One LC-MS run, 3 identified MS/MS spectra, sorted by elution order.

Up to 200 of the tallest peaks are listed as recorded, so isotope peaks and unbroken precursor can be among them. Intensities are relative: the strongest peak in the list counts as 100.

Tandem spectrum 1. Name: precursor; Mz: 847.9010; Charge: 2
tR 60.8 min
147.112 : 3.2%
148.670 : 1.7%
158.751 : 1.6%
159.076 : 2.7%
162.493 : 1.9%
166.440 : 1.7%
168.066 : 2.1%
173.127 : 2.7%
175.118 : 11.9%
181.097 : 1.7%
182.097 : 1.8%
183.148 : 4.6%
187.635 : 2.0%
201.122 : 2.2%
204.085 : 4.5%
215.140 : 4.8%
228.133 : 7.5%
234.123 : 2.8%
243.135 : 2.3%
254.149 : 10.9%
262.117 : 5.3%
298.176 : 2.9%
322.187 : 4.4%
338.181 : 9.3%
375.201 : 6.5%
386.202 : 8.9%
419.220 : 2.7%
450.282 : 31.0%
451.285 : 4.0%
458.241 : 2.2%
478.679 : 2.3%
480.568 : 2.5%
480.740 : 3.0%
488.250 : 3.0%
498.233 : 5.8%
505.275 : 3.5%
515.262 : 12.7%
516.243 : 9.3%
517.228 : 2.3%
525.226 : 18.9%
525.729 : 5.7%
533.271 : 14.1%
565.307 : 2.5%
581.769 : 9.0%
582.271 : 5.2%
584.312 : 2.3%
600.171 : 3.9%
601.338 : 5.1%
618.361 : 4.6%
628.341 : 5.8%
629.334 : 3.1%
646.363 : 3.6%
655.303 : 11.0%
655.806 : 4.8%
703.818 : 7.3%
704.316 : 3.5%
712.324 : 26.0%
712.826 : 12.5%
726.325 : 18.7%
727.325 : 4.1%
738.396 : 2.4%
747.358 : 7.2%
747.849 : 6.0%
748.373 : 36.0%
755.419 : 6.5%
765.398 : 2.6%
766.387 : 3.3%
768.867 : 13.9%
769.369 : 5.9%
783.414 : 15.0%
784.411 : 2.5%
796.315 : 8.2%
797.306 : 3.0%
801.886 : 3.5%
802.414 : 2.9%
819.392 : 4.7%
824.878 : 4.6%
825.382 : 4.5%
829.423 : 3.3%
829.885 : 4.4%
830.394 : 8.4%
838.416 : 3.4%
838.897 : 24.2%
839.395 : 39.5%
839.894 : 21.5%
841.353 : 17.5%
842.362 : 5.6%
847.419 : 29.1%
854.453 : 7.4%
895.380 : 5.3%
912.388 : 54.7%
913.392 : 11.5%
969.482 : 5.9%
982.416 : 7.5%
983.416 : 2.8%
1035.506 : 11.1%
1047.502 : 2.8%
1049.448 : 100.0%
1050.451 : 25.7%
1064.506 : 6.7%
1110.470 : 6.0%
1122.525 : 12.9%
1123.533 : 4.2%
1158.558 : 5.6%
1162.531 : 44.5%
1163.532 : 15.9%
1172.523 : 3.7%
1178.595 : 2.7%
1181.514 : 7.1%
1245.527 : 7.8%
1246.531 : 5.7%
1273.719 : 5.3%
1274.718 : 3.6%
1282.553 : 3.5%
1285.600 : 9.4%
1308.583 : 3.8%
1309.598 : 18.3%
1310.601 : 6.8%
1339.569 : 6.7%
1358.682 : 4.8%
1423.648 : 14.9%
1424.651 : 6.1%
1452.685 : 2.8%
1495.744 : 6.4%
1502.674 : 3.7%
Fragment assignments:
175.118 → y1 +R
322.187 → y2 +F
450.282 → y3 +K
565.307 → y4 +D
726.325 → y5 +C[+58.0055]
841.353 → y6 +D
912.388 → y7 +A
1049.448 → y8 +H
525.226 → y8²⁺
1162.531 → y9 +L
581.769 → y9²⁺
1309.598 → y10 +F
655.303 → y10²⁺
1423.648 → y11 +N
712.324 → y11²⁺
768.867 → y12²⁺ +I
819.392 → y13²⁺ +T
159.076 → b2 +GT
386.202 → b4 +IN
533.271 → b5 +F
646.363 → b6 +L
783.414 → b7 +H
854.453 → b8 +A
969.482 → b9 +D
1245.527 → b11 +C[+58.0055]D
703.818 → y11-NH3²⁺
254.149 → b3-H2O
515.262 → b5-H2O
516.243 → b5-NH3
628.341 → b6-H2O
629.334 → b6-NH3
765.398 → b7-H2O
766.387 → b7-NH3
419.220 → b8-NH3²⁺
1502.674 → b13-H2O
505.275 → a5
618.361 → a6
755.419 → a7
838.897 → parent-H2O²⁺
839.395 → parent-NH3²⁺
215.140 → internal TI
228.133 → internal IN
234.123 → internal NF-CO
262.117 → internal NF
375.201 → internal INF
451.285 → y3 M+1
525.729 → y8²⁺ M+1
582.271 → y9²⁺ M+1
655.806 → y10²⁺ M+1
704.316 → y11-NH3²⁺ M+1
712.826 → y11²⁺ M+1
727.325 → y5 M+1
769.369 → y12²⁺ M+1
784.411 → b7 M+1
839.894 → parent-NH3²⁺ M+1
842.362 → y6 M+1
913.392 → y7 M+1
1050.451 → y8 M+1
1163.532 → y9 M+1
1246.531 → b11 M+1
1310.601 → y10 M+1
1424.651 → y11 M+1
Possible identities:
1. GTINFLHADC[+58.0055]DKFR (0.90)
Probably co-isolated: SLPIYSPEKVEDYR, charge 2, m/z 848.43; its peaks: b2 201.122, b3 298.176, y2 338.181, y8 1035.506, y10 1285.600, b12 1358.682, y12 1495.744

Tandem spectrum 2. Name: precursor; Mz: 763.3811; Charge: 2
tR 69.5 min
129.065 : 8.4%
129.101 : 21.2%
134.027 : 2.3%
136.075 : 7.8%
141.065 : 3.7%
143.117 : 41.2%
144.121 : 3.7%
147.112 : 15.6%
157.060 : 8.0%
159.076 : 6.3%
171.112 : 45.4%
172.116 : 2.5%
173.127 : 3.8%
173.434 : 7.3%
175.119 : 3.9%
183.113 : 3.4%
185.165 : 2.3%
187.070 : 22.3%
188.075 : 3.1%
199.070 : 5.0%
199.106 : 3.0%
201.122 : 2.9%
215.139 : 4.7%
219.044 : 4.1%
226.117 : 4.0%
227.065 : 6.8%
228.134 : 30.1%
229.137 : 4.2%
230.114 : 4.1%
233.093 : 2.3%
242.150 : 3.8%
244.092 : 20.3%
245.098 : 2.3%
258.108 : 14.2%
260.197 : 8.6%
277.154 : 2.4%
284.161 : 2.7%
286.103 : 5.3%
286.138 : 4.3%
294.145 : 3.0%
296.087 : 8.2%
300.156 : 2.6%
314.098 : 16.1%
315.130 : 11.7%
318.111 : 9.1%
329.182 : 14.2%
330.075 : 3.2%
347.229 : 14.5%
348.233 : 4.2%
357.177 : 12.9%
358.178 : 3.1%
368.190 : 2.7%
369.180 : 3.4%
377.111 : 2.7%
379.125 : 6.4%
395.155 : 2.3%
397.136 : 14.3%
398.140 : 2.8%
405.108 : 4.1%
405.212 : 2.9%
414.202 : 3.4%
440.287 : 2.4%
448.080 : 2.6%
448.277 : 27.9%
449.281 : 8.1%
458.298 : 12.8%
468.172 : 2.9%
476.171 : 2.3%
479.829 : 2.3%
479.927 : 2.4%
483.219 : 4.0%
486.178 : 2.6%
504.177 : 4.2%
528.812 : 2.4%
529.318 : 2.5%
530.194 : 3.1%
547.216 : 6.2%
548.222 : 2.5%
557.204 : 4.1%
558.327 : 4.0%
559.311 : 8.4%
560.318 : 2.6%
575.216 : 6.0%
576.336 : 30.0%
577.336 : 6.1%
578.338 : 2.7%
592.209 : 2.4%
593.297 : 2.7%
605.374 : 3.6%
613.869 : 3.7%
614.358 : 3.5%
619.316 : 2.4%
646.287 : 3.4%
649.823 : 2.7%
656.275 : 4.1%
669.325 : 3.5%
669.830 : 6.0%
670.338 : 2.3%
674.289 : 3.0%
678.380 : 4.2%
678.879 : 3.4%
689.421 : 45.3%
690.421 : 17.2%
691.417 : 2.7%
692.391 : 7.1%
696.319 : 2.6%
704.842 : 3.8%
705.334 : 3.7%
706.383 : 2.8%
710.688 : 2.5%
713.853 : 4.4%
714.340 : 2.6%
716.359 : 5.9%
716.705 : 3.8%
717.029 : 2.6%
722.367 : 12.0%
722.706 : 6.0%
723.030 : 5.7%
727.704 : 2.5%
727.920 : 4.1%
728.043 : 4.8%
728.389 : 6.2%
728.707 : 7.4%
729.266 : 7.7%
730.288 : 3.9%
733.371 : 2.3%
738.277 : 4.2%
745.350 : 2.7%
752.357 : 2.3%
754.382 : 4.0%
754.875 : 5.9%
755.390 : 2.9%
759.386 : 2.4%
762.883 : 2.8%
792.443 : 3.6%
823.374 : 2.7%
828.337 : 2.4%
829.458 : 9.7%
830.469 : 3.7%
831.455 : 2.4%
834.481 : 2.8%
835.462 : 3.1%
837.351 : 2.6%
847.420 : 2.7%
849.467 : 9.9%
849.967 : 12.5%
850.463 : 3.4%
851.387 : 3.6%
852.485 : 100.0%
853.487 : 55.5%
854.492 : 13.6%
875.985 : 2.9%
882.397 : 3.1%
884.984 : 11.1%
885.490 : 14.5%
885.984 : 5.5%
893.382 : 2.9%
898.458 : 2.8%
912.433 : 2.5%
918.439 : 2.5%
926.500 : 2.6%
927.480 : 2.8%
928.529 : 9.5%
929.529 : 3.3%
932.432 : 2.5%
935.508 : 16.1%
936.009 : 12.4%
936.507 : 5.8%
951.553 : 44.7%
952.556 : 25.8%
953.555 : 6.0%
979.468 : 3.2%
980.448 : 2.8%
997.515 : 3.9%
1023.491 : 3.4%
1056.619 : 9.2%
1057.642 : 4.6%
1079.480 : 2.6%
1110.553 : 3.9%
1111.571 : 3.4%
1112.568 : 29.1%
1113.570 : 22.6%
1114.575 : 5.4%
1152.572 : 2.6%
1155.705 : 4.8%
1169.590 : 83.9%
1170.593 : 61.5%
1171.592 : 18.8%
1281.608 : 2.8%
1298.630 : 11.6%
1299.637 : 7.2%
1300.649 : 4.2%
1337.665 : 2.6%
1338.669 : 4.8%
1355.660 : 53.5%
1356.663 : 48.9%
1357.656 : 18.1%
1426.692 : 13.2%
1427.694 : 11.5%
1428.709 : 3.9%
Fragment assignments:
147.112 → y1 +K
260.197 → y2 +L
347.229 → y3 +S
448.277 → y4 +T
576.336 → y5 +Q
689.421 → y6 +L
852.485 → y7 +Y
951.553 → y8 +V
1112.568 → y9 +C[+58.0055]
1169.590 → y10 +G
1298.630 → y11 +E
649.823 → y11²⁺
1355.660 → y12 +G
1426.692 → y13 +A
713.853 → y13²⁺
171.112 → b2 +VA
228.134 → b3 +G
357.177 → b4 +E
414.202 → b5 +G
575.216 → b6 +C[+58.0055]
674.289 → b7 +V
837.351 → b8 +Y
129.101 → y1-H2O
558.327 → y5-H2O
559.311 → y5-NH3
834.481 → y7-H2O
835.462 → y7-NH3
1152.572 → y10-NH3
1281.608 → y11-NH3
669.325 → y12-H2O²⁺
704.842 → y13-H2O²⁺
705.334 → y13-NH3²⁺
557.204 → b6-H2O
656.275 → b7-H2O
143.117 → a2
329.182 → a4
547.216 → a6
646.287 → a7
754.382 → parent-H2O²⁺
754.875 → parent-NH3²⁺
129.065 → internal AG
159.076 → internal GE-CO
173.127 → internal SL-CO
183.113 → internal SL-H2O
187.070 → internal GE
201.122 → internal SL
219.044 → internal GC[+58.0055]
230.114 → internal QT
242.150 → internal LQ
244.092 → internal GEG
258.108 → internal AGE
277.154 → internal YL
315.130 → internal AGEG
318.111 → internal GC[+58.0055]V
405.108 → internal GEGC[+58.0055]
405.212 → internal YLQ
136.075 → imm. Y
144.121 → a2 M+1
172.116 → b2 M+1
188.075 → internal GE M+1
229.137 → b3 M+1
245.098 → internal GEG M+1
348.233 → y3 M+1
358.178 → b4 M+1
449.281 → y4 M+1
548.222 → a6 M+1
560.318 → y5-NH3 M+1
577.336 → y5 M+1
578.338 → y5 M+2
690.421 → y6 M+1
691.417 → y6 M+2
755.390 → parent-NH3²⁺ M+1
853.487 → y7 M+1
854.492 → y7 M+2
952.556 → y8 M+1
953.555 → y8 M+2
1113.570 → y9 M+1
1114.575 → y9 M+2
1170.593 → y10 M+1
1171.592 → y10 M+2
1299.637 → y11 M+1
1300.649 → y11 M+2
1356.663 → y12 M+1
1357.656 → y12 M+2
1427.694 → y13 M+1
1428.709 → y13 M+2
Possible identities:
1. VAGEGC[+58.0055]VYLQTSLK (0.90)

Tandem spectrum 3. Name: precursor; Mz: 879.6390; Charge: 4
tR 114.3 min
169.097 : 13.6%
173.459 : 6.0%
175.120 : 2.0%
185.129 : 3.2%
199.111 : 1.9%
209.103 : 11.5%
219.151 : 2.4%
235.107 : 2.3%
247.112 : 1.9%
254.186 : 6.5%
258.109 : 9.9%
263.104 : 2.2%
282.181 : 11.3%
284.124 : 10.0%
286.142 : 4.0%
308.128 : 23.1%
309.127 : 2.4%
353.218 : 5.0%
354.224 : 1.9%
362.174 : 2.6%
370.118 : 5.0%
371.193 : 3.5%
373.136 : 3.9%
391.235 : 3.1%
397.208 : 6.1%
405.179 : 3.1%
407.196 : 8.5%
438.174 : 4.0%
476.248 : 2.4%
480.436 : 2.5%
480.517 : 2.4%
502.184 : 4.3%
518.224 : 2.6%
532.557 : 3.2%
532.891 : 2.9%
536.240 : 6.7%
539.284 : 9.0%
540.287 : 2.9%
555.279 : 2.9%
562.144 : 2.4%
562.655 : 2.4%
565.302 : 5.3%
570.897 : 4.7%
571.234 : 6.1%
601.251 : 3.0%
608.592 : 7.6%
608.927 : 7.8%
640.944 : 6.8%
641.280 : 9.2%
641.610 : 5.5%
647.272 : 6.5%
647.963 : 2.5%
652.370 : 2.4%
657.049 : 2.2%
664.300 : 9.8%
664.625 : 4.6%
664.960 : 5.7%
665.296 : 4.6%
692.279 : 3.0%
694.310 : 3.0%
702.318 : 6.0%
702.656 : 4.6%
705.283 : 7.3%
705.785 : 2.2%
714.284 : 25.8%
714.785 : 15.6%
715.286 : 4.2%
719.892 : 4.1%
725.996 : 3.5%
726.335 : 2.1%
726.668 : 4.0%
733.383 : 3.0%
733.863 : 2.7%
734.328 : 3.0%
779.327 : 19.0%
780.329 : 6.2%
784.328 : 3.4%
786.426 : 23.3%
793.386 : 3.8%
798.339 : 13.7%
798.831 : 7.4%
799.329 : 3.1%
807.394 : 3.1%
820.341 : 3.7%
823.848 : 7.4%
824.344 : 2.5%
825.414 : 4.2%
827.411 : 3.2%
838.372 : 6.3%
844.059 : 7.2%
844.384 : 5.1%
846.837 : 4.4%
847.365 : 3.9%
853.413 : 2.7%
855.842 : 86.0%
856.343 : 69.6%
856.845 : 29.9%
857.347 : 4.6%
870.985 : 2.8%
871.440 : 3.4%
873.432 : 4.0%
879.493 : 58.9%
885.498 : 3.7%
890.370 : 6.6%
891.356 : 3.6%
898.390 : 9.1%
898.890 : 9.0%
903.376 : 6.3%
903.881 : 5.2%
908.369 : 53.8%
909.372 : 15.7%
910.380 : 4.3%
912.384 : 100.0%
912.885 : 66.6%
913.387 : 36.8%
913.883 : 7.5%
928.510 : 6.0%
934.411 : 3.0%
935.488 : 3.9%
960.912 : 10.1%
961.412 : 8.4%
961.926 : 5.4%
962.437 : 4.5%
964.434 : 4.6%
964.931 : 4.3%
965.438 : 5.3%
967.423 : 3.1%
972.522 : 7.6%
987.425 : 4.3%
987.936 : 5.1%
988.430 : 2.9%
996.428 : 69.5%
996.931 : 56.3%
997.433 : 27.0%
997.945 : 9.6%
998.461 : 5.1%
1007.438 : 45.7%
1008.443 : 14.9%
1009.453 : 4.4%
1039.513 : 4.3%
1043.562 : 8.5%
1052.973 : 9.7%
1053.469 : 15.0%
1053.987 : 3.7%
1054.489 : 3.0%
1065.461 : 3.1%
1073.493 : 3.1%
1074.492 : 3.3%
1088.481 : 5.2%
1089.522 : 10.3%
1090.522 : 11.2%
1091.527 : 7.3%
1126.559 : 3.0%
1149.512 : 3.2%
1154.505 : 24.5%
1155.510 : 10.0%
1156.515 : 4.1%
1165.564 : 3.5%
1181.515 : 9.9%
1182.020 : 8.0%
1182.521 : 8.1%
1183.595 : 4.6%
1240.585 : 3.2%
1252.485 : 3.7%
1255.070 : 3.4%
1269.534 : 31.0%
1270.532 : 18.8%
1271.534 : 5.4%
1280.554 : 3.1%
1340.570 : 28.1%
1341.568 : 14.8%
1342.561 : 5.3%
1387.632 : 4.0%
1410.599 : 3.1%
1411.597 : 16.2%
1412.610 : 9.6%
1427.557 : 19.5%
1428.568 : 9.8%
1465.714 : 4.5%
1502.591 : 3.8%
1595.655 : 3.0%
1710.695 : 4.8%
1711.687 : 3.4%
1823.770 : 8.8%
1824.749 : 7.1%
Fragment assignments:
308.128 → y2 +C[+58.0055]K
407.196 → y3 +V
536.240 → y4 +E
664.300 → y5 +Q
779.327 → y6 +D
908.369 → y7 +E
1007.438 → y8 +V
1154.505 → y9 +F
1269.534 → y10 +D
1340.570 → y11 +A
1411.597 → y12 +A
209.103 → b2 +AH
370.118 → b3 +C[+58.0055]
798.339 → b7
1427.557 → b12
714.284 → b12²⁺
1595.655 → b14 +PA
532.557 → b14³⁺
855.842 → b15²⁺ +D
570.897 → b15³⁺
1823.770 → b16 +L
912.384 → b16²⁺
608.592 → b16³⁺
960.912 → b17²⁺ +P
640.944 → b17³⁺
996.428 → b18²⁺ +A
664.625 → b18³⁺
1052.973 → b19²⁺ +I
702.318 → b19³⁺
1088.481 → b20²⁺ +A
725.996 → b20³⁺
1181.515 → b22²⁺ +AD
518.224 → y4-H2O
647.272 → y5-NH3
705.283 → b12-H2O²⁺
846.837 → b15-H2O²⁺
903.376 → b16-H2O²⁺
987.425 → b18-H2O²⁺
169.097 → internal PA
185.129 → internal AI
235.107 → internal DF-CO
258.109 → internal QE
263.104 → internal DF
282.181 → internal LPA
284.124 → internal PAD
353.218 → internal PAIA
362.174 → internal DFV
371.193 → internal IAAD
373.136 → internal EDQ
397.208 → internal PADL
405.179 → internal AADF
502.184 → internal EDQE
539.284 → internal PAIAAD
565.302 → internal PADLPA
309.127 → y2 M+1
354.224 → internal PAIA M+1
532.891 → b14³⁺ M+1
540.287 → internal PAIAAD M+1
571.234 → b15³⁺ M+1
608.927 → b16³⁺ M+1
641.280 → b17³⁺ M+1
641.610 → b17³⁺ M+2
664.960 → b18³⁺ M+1
665.296 → b18³⁺ M+2
702.656 → b19³⁺ M+1
705.785 → b12-H2O²⁺ M+1
714.785 → b12²⁺ M+1
715.286 → b12²⁺ M+2
726.335 → b20³⁺ M+1
726.668 → b20³⁺ M+2
780.329 → y6 M+1
799.329 → b7 M+1
856.343 → b15²⁺ M+1
856.845 → b15²⁺ M+2
857.347 → b15²⁺ M+3
903.881 → b16-H2O²⁺ M+1
909.372 → y7 M+1
910.380 → y7 M+2
912.885 → b16²⁺ M+1
913.387 → b16²⁺ M+2
913.883 → b16²⁺ M+3
961.412 → b17²⁺ M+1
961.926 → b17²⁺ M+2
962.437 → b17²⁺ M+3
987.936 → b18-H2O²⁺ M+1
988.430 → b18-H2O²⁺ M+2
996.931 → b18²⁺ M+1
997.433 → b18²⁺ M+2
997.945 → b18²⁺ M+3
1008.443 → y8 M+1
1009.453 → y8 M+2
1053.469 → b19²⁺ M+1
1053.987 → b19²⁺ M+2
1054.489 → b19²⁺ M+3
1155.510 → y9 M+1
1156.515 → y9 M+2
1182.020 → b22²⁺ M+1
1182.521 → b22²⁺ M+2
1270.532 → y10 M+1
1271.534 → y10 M+2
1341.568 → y11 M+1
1342.561 → y11 M+2
1412.610 → y12 M+1
1428.568 → b12 M+1
1824.749 → b16 M+1
Possible identities:
1. AHC[+58.0055]LSEVEHDTM[+15.9949]PADLPAIAADFVEDQEVC[+58.0055]K (0.90)

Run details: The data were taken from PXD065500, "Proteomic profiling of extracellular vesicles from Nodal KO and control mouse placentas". Species sampled: Mus musculus. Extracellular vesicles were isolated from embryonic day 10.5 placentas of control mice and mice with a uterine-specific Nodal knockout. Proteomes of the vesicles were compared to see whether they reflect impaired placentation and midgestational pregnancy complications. Experimental condition: material: placental extracellular vesicles; time: embryonic day 10.5; extract: size exclusion chromatography EVs, gel band. Proteolysis was carried out with trypsin. The mass spectrometer used for acquisition was Orbitrap Fusion.